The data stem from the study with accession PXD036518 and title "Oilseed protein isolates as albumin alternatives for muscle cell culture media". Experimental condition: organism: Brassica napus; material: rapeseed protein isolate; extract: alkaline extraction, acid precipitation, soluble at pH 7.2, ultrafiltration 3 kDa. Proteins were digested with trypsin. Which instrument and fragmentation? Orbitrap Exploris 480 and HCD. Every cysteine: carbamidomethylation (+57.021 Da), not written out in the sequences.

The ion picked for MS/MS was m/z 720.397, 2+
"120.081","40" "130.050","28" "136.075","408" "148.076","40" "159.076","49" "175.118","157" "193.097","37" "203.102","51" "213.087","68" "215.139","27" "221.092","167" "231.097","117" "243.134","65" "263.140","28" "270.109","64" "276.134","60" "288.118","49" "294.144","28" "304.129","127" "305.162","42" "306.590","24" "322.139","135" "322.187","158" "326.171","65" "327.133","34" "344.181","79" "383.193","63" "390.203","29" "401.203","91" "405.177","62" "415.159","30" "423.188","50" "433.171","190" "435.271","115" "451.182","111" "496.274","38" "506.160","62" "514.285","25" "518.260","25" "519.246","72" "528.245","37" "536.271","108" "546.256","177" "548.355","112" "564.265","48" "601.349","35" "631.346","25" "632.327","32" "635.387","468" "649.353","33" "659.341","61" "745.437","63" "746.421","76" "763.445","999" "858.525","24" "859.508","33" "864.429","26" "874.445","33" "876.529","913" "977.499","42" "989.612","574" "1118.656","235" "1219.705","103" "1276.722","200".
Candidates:
* YGTELIQSLIFR (high)
Formula: C67H106N16O19; Bonds covered: 11 of 11; Order not fixed by the main ion series: none
Assignments:
120.081 → imm F
136.075 → imm Y
159.076 → internal GT
175.118 → y(1)
193.097 → a(2)
203.102 → internal TE-CO
213.087 → internal TE-H2O
215.139 → internal EL-CO
221.092 → b(2)
231.097 → internal TE
243.134 → internal EL
270.109 → internal GTE-H2O
288.118 → internal GTE
294.144 → a(3)
304.129 → b(3)-H2O
305.162 → y(2)-NH3
322.139 → b(3)
322.187 → y(2)
326.171 → internal TEL-H2O
344.181 → internal TEL
401.203 → internal GTEL
423.188 → a(4)
433.171 → b(4)-H2O
435.271 → y(3)
451.182 → b(4)
536.271 → a(5)
546.256 → b(5)-H2O
548.355 → y(4)
564.265 → b(5)
601.349 → y(10)-H2O^2
635.387 → y(5)
659.341 → b(6)-H2O
745.437 → y(6)-H2O
746.421 → y(6)-NH3
763.445 → y(6)
858.525 → y(7)-H2O
859.508 → y(7)-NH3
876.529 → y(7)
989.612 → y(8)
1118.656 → y(9)
1219.705 → y(10)
1276.722 → y(11)